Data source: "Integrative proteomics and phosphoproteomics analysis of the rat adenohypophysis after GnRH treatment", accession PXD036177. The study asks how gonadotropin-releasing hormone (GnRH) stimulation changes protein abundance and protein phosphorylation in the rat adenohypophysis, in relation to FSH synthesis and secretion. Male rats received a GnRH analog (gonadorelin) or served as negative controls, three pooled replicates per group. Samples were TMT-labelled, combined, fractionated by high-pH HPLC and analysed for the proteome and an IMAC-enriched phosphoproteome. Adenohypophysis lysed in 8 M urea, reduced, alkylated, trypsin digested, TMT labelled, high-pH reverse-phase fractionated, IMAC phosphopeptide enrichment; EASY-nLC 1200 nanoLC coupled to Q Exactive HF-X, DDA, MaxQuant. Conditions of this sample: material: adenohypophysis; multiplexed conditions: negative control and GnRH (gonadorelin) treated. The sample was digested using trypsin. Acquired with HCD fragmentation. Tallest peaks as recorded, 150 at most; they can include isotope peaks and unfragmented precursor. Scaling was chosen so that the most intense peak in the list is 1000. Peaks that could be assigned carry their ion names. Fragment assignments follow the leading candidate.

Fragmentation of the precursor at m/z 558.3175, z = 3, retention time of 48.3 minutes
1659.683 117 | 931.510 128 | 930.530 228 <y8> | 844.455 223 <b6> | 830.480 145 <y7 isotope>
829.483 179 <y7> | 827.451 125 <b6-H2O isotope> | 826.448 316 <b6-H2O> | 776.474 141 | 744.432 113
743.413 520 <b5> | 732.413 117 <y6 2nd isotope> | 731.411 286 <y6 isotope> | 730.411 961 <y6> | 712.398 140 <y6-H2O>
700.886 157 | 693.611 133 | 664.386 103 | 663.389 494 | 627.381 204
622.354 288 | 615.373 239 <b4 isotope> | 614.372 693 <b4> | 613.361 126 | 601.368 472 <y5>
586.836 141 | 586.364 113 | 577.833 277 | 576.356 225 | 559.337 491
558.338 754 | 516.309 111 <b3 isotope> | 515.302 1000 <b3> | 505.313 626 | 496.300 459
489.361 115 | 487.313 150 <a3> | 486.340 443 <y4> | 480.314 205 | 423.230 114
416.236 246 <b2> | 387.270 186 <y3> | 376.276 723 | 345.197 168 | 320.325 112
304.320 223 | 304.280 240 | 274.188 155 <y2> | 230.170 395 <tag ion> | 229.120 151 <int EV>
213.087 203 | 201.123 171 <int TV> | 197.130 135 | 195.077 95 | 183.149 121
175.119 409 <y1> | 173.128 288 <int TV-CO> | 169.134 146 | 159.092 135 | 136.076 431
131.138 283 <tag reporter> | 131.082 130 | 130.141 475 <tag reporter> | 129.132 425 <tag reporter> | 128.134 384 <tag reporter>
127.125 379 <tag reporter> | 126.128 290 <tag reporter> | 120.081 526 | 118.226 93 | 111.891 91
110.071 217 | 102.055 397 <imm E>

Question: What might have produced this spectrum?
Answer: {"(tmt)-GEVVETVEDVIVR": "almost certain"}

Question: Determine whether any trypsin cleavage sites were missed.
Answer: None.

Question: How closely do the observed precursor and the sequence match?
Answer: Error in ppm: +3.6 (calculated m/z 558.3155).

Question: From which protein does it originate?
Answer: Bromodomain containing 8 (Brd8, A0A8I6ATL0), residues 86 to 98.

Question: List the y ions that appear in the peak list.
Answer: y1, y2, y3, y4, y5, y6, y7 and y8.